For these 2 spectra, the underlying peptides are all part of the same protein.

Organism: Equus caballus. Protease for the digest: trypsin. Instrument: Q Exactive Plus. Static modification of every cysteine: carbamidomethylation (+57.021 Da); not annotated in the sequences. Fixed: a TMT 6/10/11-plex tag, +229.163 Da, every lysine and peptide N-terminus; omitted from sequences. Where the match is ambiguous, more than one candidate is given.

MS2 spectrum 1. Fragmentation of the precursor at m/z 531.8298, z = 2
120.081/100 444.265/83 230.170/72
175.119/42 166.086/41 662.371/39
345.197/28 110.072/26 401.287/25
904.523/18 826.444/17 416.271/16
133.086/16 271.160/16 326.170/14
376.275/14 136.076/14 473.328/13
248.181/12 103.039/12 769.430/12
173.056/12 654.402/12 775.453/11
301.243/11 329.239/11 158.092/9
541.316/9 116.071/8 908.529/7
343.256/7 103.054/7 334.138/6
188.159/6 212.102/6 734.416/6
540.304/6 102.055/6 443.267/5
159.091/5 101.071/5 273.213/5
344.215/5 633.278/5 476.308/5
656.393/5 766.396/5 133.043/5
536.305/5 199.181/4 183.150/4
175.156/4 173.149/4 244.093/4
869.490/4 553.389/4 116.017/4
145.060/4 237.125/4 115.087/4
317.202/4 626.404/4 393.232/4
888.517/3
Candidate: VFADLIR - 90%
Explained peaks: imm F (120.081) | y1-NH3 (158.092) | y1 (175.119) | intact tag (230.170) | a1 (301.243) | b1 (329.239) | int FAD (334.138) | y3 (401.287) | b2 (476.308) | b4 (662.371) | y6 (734.416) | b5 (775.453)

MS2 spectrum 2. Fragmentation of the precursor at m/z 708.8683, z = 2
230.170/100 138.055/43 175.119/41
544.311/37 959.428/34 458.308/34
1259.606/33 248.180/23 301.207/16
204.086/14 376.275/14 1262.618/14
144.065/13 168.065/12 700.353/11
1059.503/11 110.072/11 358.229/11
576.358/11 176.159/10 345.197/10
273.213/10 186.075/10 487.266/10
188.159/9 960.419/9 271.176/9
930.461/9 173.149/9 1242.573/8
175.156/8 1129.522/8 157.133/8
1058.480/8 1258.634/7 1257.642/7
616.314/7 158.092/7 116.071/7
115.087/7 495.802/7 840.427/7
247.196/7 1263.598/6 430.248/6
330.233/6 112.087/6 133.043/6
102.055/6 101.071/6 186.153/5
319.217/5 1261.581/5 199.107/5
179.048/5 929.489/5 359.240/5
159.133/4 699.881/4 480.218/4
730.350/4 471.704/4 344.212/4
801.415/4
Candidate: QEENNDVALR - 99%
Explained peaks: imm Q (101.071) | imm E (102.055) | imm R-NH3 (112.087) | y1-NH3 (158.092) | y1 (175.119) | intact tag (230.170) | y2-NH3 (271.176) | a1 (330.233) | b1 (358.229) | y3 (359.240) | y4 (458.308) | b2 (487.266) | b3 (616.314) | parent-NH3++ (700.353) | b4 (730.350) | y7 (801.415) | y8 (930.461) | b6 (959.428) | b7 (1058.480) | y9 (1059.503) | b8 (1129.522)

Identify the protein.
Lipocalin/cytosolic fatty-acid binding domain-containing protein (LOC100056127, A0A3Q2HUS7).

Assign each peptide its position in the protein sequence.
QEENNDVALR (40-49), VFADLIR (81-87).

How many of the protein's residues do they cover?
17 of 202 amino acid residues (8%).